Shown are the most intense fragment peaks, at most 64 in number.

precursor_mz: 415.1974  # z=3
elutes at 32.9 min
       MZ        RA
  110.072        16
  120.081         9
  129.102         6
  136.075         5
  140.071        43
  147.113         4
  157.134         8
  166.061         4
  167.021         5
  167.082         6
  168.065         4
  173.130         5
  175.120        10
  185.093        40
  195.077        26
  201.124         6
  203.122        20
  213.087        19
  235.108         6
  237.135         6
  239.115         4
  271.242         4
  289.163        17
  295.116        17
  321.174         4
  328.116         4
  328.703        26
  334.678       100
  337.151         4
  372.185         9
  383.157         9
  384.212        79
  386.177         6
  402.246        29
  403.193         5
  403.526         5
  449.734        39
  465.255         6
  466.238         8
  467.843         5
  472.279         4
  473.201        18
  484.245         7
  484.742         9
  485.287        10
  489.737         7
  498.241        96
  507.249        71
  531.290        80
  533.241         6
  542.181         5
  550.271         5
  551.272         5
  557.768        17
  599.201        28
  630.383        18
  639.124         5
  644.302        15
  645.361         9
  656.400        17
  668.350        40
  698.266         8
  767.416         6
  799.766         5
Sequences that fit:
#1 [+42.0106]-DTSMVHELNR (confidence 99%)
Mods: acetylation on the N-terminus
Elemental formula: C50H82N16O19S
Explained intensity: 38%
Backbone bonds with an ion: 7 of 9
Order not fixed by the main ion series: D1-S3
What each peak is: 110.072 imm H | 175.120 y(1) | 289.163 y(2) | 328.116 b(3)-H2O | 334.678 y(5)++ | 384.212 y(6)++ | 402.246 y(3) | 449.734 y(7)++ | 484.245 y(8)-H2O++ | 531.290 y(4) | 668.350 y(5) | 767.416 y(6)

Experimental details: Organism: Homo sapiens. The proteins underwent trypsin digestion. MS2 fragmentation method: HCD.